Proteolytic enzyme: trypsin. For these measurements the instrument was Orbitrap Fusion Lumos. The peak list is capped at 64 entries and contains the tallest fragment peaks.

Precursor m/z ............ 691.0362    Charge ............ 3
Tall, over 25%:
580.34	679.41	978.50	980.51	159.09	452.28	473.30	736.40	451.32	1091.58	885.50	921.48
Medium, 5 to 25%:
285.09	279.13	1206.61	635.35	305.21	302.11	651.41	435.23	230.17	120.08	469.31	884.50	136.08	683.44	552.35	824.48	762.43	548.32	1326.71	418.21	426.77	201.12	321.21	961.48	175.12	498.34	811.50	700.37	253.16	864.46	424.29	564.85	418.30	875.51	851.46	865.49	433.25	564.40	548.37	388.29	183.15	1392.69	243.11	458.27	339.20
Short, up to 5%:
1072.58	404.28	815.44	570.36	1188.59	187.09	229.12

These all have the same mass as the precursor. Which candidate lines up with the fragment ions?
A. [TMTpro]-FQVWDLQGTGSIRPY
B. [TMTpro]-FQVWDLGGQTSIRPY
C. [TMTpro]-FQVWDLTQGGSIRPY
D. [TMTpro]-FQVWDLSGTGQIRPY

B, which is [TMTpro]-FQVWDLGGQTSIRPY.

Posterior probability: 99%
Peaks accounted for:
b2+	580.34
b3+	679.41
y9+	978.50
b5+	980.51
imm W	159.09
b1+	452.28
y6+	736.40
y10+	1091.58
y8+	921.48
y2+	279.13
y11+	1206.61
y5+	635.35
intact tag	305.21
internal-WD	302.11
a3+	651.41
y3+	435.23
imm F	120.08
imm Y	136.08
a2+	552.35
y4+	548.32
y3-NH3+	418.21
internal-SI	201.12
y9-NH3+	961.48
y7+	864.46
a1+	424.29
b4+	865.49
y12+	1392.69
internal-GGQ	243.11
internal-TSIR	458.27
y11-H2O+	1188.59
internal-DL	229.12